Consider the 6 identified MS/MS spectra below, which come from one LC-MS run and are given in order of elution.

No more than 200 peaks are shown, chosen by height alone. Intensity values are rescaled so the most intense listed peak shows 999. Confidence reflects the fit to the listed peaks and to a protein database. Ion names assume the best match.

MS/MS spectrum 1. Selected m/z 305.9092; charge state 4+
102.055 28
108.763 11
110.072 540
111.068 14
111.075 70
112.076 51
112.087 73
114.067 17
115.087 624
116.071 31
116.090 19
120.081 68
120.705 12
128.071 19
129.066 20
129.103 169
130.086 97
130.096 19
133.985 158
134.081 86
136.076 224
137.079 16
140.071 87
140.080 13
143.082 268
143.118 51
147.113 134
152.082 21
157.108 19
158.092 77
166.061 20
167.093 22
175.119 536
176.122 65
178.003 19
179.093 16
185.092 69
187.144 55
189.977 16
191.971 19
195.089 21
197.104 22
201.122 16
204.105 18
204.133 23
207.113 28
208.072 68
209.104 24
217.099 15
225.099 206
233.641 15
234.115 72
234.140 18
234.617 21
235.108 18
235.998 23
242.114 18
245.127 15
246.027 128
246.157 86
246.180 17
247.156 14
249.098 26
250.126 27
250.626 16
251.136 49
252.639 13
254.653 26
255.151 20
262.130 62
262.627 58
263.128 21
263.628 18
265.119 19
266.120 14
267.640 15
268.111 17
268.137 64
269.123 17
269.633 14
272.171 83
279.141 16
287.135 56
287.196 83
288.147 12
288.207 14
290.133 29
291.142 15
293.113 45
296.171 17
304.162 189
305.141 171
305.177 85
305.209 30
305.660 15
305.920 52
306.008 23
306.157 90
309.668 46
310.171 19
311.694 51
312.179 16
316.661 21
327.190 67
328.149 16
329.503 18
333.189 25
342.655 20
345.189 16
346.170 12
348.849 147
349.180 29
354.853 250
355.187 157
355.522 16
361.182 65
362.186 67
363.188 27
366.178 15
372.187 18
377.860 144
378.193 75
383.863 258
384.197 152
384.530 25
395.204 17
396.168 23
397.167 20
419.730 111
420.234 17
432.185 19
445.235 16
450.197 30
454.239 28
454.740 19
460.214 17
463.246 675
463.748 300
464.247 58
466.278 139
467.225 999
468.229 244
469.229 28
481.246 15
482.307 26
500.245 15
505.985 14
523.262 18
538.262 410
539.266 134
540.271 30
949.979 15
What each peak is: [(175.119, "y1"), (272.171, "y2"), (466.278, "y4"), (233.641, "y4^2"), (311.694, "y5^2"), (419.730, "y7^2"), (463.246, "y8^2"), (354.853, "y9^3"), (383.863, "y10^3"), (157.108, "y1-H2O"), (158.092, "y1-NH3"), (454.239, "y8-H2O^2"), (523.262, "y9-NH3^2"), (460.214, "internal SSER"), (102.055, "imm. E"), (110.072, "imm. H"), (112.087, "imm. R-NH3"), (111.075, "imm. H 13C"), (176.122, "y1 13C"), (355.187, "y9^3 13C"), (355.522, "y9^3 13C2"), (384.197, "y10^3 13C"), (384.530, "y10^3 13C2"), (420.234, "y7^2 13C"), (454.740, "y8-H2O^2 13C"), (463.748, "y8^2 13C"), (464.247, "y8^2 13C2")]
Call: ASHSSERPPPR (prob. 0.99)
Calculated monoisotopic mass: 1219.6058 Da; Bond coverage: 8 of 10

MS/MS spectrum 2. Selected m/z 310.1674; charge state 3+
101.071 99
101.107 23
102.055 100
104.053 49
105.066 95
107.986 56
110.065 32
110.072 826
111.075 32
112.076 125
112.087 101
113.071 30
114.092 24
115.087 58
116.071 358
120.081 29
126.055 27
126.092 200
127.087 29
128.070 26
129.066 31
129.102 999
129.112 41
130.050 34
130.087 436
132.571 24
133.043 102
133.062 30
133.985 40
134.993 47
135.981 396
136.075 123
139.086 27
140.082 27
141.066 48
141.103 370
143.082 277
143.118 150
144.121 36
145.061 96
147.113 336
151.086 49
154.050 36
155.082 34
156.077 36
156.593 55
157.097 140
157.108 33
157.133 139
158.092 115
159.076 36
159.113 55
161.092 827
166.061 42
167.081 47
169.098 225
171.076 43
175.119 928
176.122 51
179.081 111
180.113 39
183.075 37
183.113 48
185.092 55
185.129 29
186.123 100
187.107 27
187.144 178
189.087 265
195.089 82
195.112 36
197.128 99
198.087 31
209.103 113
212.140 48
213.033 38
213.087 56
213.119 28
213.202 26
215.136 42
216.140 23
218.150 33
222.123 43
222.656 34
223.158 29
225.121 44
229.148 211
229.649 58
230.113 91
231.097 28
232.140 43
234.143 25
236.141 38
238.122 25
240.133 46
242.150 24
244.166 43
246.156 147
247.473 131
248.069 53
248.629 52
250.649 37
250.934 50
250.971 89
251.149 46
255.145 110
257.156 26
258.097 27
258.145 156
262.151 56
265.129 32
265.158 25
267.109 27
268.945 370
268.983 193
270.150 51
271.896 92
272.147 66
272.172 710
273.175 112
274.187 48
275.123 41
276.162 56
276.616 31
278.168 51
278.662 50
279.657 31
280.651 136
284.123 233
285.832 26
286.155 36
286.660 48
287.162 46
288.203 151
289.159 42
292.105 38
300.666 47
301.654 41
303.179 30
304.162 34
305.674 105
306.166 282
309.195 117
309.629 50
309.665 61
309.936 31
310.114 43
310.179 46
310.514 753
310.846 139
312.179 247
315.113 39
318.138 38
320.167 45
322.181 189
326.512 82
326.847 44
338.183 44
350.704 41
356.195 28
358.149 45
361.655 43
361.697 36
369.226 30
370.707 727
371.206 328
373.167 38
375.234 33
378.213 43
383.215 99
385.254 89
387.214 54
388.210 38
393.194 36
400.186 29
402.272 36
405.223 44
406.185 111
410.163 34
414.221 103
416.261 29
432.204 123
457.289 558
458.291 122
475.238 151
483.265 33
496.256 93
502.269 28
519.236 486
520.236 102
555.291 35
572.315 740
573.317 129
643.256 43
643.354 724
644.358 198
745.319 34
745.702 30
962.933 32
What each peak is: [(175.119, "y1"), (272.172, "y2"), (457.289, "y4"), (229.148, "y4^2"), (572.315, "y5"), (286.660, "y5^2"), (643.354, "y6"), (322.181, "y6^2"), (370.707, "y7^2"), (247.473, "y7^3"), (414.221, "y8^2"), (189.087, "b2"), (157.108, "y1-H2O"), (158.092, "y1-NH3"), (255.145, "y2-NH3"), (555.291, "y5-NH3"), (361.697, "y7-H2O^2"), (171.076, "b2-H2O"), (161.092, "a2"), (258.145, "a3"), (304.162, "precursor-H2O^3"), (284.123, "internal PAD"), (101.107, "imm. K"), (112.087, "imm. R-NH3"), (129.112, "imm. R"), (176.122, "y1 13C"), (229.649, "y4^2 13C"), (273.175, "y2 13C"), (371.206, "y7^2 13C"), (458.291, "y4 13C"), (573.317, "y5 13C"), (644.358, "y6 13C")]
Call: TSPADGKPR (prob. 0.99)
Calculated monoisotopic mass: 927.4774 Da; Bond coverage: 7 of 8

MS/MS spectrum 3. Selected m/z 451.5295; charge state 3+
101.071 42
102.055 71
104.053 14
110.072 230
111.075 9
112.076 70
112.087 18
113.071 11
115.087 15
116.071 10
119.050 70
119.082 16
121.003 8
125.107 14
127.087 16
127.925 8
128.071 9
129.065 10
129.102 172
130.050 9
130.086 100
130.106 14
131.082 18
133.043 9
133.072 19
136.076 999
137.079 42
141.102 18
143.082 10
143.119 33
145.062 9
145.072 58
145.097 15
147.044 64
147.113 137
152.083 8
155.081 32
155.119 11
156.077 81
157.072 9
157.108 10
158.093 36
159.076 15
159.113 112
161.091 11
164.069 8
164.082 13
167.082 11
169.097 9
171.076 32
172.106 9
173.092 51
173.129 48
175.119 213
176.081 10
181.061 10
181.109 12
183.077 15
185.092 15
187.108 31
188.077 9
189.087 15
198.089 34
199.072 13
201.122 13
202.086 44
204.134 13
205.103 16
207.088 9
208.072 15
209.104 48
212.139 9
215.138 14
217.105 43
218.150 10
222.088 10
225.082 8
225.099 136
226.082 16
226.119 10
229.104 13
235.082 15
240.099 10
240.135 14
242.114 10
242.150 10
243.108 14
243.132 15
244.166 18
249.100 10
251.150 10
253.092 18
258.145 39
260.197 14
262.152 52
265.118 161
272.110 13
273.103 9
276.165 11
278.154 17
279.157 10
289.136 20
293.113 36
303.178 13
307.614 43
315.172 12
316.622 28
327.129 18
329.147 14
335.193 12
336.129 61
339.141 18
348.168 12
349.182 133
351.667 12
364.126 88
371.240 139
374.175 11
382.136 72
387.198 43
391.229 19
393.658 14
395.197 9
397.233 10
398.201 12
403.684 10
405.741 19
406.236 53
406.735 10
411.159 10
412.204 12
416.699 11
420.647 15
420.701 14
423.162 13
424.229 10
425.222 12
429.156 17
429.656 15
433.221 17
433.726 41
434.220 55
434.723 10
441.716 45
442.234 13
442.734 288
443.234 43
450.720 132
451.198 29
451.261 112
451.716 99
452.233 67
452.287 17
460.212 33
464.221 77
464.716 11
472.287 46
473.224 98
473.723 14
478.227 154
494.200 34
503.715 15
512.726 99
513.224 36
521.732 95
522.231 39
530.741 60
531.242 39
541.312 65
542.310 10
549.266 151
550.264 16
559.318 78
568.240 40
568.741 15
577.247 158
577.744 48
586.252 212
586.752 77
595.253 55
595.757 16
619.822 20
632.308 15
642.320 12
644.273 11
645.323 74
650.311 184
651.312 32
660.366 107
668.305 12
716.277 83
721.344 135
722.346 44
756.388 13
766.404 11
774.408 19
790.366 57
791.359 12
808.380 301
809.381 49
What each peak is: [(175.119, "y1"), (262.152, "y2"), (349.182, "y3"), (478.227, "y4"), (549.266, "y5"), (650.311, "y6"), (721.344, "y7"), (808.380, "y8"), (473.224, "y9^2"), (530.741, "y10^2"), (595.253, "y11^2"), (293.113, "b2"), (273.103, "b4^2"), (316.622, "b5^2"), (157.108, "y1-H2O"), (158.093, "y1-NH3"), (460.212, "y4-H2O"), (632.308, "y6-H2O"), (790.366, "y8-H2O"), (791.359, "y8-NH3"), (464.221, "y9-H2O^2"), (464.716, "y9-NH3^2"), (521.732, "y10-H2O^2"), (586.252, "y11-H2O^2"), (307.614, "b5-H2O^2"), (393.658, "b7-H2O^2"), (265.118, "a2"), (131.082, "internal SA-CO"), (145.097, "internal AT-CO"), (155.081, "internal AT-H2O"), (159.076, "internal SA"), (173.092, "internal AT"), (207.088, "internal HS-H2O"), (225.099, "internal HS"), (253.092, "internal N(deam)H"), (364.126, "internal EN(deam)H-H2O"), (382.136, "internal EN(deam)H"), (102.055, "imm. E"), (110.072, "imm. H"), (112.087, "imm. R-NH3"), (136.076, "imm. Y"), (111.075, "imm. H 13C"), (137.079, "imm. Y 13C"), (473.723, "y9^2 13C"), (522.231, "y10-H2O^2 13C"), (531.242, "y10^2 13C"), (550.264, "y5 13C"), (586.752, "y11-H2O^2 13C"), (595.757, "y11^2 13C"), (651.312, "y6 13C"), (722.346, "y7 13C"), (809.381, "y8 13C")]
Call: YEN(deam)HSATAESSR (prob. 0.99)
Calculated monoisotopic mass: 1351.5640 Da; Bond coverage: 11 of 11

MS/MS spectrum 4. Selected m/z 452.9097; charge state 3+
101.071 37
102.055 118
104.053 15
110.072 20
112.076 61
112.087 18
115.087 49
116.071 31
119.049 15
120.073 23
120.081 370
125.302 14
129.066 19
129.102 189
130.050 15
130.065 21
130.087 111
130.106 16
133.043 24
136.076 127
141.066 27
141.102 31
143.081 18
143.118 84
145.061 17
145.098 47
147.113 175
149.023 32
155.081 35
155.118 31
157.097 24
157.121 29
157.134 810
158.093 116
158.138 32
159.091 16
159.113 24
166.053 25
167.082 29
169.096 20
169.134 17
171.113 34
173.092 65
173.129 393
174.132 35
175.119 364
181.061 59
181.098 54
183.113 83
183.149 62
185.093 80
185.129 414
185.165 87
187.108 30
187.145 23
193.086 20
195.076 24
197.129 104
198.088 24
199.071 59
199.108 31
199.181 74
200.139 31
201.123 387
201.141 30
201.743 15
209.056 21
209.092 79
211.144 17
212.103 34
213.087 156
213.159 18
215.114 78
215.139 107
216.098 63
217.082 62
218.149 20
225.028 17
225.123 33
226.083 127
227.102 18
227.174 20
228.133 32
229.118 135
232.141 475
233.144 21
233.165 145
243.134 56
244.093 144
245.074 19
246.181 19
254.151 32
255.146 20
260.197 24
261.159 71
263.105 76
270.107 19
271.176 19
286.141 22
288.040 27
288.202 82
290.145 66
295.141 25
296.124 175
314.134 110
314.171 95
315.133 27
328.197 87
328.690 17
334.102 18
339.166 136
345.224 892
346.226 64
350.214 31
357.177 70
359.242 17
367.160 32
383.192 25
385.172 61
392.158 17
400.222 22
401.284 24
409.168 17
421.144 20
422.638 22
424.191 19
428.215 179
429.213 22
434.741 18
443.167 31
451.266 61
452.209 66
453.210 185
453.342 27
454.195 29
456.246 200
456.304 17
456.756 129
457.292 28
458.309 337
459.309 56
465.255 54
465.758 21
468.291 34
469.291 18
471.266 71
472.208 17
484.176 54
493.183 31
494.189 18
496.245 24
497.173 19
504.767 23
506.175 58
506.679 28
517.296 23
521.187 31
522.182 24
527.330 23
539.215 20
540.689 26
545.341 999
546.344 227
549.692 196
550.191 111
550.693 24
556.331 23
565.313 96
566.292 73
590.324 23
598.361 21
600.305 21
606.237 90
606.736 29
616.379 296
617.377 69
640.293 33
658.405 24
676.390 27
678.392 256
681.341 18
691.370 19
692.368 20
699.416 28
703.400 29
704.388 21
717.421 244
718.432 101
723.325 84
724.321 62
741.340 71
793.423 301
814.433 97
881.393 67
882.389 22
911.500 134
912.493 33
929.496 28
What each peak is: [(175.119, "y1"), (232.141, "y2"), (345.224, "y3"), (458.309, "y4"), (545.341, "y5"), (616.379, "y6"), (717.421, "y7"), (929.496, "y9"), (465.255, "y9^2"), (185.129, "b2"), (314.171, "b3"), (428.215, "b4"), (640.293, "b6"), (741.340, "b7"), (158.093, "y1-NH3"), (215.114, "y2-NH3"), (328.197, "y3-NH3"), (527.330, "y5-H2O"), (598.361, "y6-H2O"), (699.416, "y7-H2O"), (350.214, "y7-H2O^2"), (911.500, "y9-H2O"), (723.325, "b7-H2O"), (881.393, "b9-H2O"), (157.134, "a2"), (400.222, "a4"), (143.118, "internal LG-CO"), (145.098, "internal TA-CO"), (155.081, "internal TA-H2O"), (171.113, "internal LG"), (173.092, "internal TA"), (173.129, "internal SL-CO"), (183.113, "internal SL-H2O"), (185.093, "internal PD-CO"), (199.071, "internal DT-H2O"), (199.181, "internal LL-CO"), (201.123, "internal SL"), (212.103, "internal NP"), (213.087, "internal PD"), (215.139, "internal LE-CO"), (216.098, "internal EN-CO"), (217.082, "internal DT"), (225.123, "internal LE-H2O"), (226.083, "internal EN-H2O"), (227.174, "internal LL"), (243.134, "internal LE"), (244.093, "internal EN"), (296.124, "internal PDT-H2O"), (314.134, "internal PDT"), (339.166, "internal LEN-H2O"), (357.177, "internal LEN"), (385.172, "internal PDTA"), (102.055, "imm. E"), (112.087, "imm. R-NH3"), (158.138, "a2 13C"), (174.132, "internal SL-CO 13C"), (233.144, "y2 13C"), (346.226, "y3 13C"), (459.309, "y4 13C"), (465.758, "y9^2 13C"), (546.344, "y5 13C"), (617.377, "y6 13C"), (882.389, "b9-H2O 13C")]
Call: ALENPDTASLLGR (prob. 0.99)
Calculated monoisotopic mass: 1355.7045 Da; Bond coverage: 10 of 12

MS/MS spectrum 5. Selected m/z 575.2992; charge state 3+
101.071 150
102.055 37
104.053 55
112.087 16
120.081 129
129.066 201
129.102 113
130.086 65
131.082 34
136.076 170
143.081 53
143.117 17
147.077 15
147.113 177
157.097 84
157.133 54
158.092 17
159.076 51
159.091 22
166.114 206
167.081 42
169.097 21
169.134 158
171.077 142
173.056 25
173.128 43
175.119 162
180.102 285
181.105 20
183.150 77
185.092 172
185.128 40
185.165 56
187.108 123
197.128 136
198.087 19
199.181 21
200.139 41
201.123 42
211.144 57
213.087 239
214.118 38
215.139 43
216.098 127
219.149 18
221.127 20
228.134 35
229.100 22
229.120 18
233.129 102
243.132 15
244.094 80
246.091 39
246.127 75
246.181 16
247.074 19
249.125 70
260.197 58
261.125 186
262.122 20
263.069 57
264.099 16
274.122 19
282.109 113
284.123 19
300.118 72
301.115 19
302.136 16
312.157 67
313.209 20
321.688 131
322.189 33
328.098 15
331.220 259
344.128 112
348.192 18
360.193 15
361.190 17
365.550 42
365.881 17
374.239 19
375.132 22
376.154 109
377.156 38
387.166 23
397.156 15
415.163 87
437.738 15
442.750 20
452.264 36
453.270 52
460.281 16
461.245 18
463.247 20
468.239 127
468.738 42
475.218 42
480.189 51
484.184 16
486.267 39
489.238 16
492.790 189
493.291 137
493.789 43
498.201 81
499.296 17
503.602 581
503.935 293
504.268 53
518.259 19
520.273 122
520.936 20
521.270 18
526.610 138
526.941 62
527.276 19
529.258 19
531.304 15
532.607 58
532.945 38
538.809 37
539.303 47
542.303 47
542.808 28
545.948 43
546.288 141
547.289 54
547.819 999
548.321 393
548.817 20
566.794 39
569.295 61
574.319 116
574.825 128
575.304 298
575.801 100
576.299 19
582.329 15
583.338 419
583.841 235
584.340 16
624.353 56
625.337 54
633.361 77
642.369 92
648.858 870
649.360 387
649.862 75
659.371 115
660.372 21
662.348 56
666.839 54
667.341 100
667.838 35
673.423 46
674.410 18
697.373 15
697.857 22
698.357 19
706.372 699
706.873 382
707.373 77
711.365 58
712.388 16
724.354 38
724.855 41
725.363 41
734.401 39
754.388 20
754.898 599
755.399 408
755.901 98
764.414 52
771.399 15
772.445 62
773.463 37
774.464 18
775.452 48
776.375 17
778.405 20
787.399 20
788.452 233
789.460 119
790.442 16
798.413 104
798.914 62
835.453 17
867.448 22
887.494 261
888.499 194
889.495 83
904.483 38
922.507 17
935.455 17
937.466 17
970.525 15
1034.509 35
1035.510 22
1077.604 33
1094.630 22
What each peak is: [(175.119, "y1"), (331.220, "y2"), (166.114, "y2^2"), (642.369, "y5"), (321.688, "y5^2"), (442.750, "y7^2"), (499.296, "y8^2"), (1094.630, "y9"), (547.819, "y9^2"), (583.338, "y10^2"), (648.858, "y11^2"), (706.372, "y12^2"), (754.898, "y13^2"), (503.602, "y13^3"), (798.413, "y14^2"), (129.066, "b2"), (216.098, "b3"), (158.092, "y1-NH3"), (313.209, "y2-H2O"), (624.353, "y5-H2O"), (625.337, "y5-NH3"), (754.388, "y6-NH3"), (1077.604, "y9-NH3"), (539.303, "y9-NH3^2"), (697.373, "y12-H2O^2"), (697.857, "y12-NH3^2"), (198.087, "b3-H2O"), (101.071, "a2"), (569.295, "precursor-H2O^3"), (131.082, "internal AS-CO"), (157.097, "internal SP-CO"), (159.076, "internal AS"), (167.081, "internal SP-H2O"), (169.097, "internal AP"), (169.134, "internal PV-CO"), (183.150, "internal PI-CO"), (185.092, "internal SP"), (197.128, "internal PV"), (211.144, "internal PI"), (213.087, "internal PD"), (215.139, "internal LE-CO"), (243.132, "internal LE"), (247.074, "internal DM"), (282.109, "internal SPD-H2O"), (300.118, "internal SPD"), (312.157, "internal PVD"), (344.128, "internal PDM"), (415.163, "internal PDMA"), (453.270, "internal PILE"), (102.055, "imm. E"), (104.053, "imm. M"), (112.087, "imm. R-NH3"), (322.189, "y5^2 13C"), (503.935, "y13^3 13C"), (504.268, "y13^3 13C2"), (548.321, "y9^2 13C"), (583.841, "y10^2 13C"), (584.340, "y10^2 13C2"), (649.360, "y11^2 13C"), (649.862, "y11^2 13C2"), (698.357, "y12-NH3^2 13C"), (706.873, "y12^2 13C"), (707.373, "y12^2 13C2"), (755.399, "y13^2 13C"), (755.901, "y13^2 13C2"), (798.914, "y14^2 13C")]
Call: GASPDMAPILEPVDRR (prob. 0.99)
Calculated monoisotopic mass: 1722.8723 Da; Bond coverage: 11 of 15

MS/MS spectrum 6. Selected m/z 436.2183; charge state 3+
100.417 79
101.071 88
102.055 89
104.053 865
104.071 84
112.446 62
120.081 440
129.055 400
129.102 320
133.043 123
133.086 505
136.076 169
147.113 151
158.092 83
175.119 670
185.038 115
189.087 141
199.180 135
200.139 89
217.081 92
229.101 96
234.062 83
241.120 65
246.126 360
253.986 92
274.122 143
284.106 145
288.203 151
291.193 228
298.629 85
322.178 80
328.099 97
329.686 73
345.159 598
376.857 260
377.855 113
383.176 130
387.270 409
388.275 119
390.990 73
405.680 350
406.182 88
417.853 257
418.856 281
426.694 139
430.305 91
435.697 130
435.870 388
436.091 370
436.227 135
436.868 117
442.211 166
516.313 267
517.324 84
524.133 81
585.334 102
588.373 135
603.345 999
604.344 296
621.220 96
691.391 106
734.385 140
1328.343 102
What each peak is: [(175.119, "y1"), (288.203, "y2"), (387.270, "y3"), (516.313, "y4"), (603.345, "y5"), (734.385, "y6"), (274.122, "b2"), (345.159, "b3"), (442.211, "b4"), (158.092, "y1-NH3"), (585.334, "y5-H2O"), (133.043, "a1"), (246.126, "a2"), (189.087, "internal SE-CO"), (217.081, "internal SE"), (229.101, "internal PM"), (102.055, "imm. E"), (104.053, "imm. M"), (388.275, "y3 13C"), (604.344, "y5 13C")]
Call: C(cam)LAPMMSEVIR (prob. 0.99)
Calculated monoisotopic mass: 1305.6243 Da; Bond coverage: 9 of 10

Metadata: Material from Homo sapiens was analysed. Conditions of this sample: material: colorectal tissue, microdissected cells (FFPE); clinical group: adenoma. The protease used was trypsin. The experiment used HCD for fragmentation.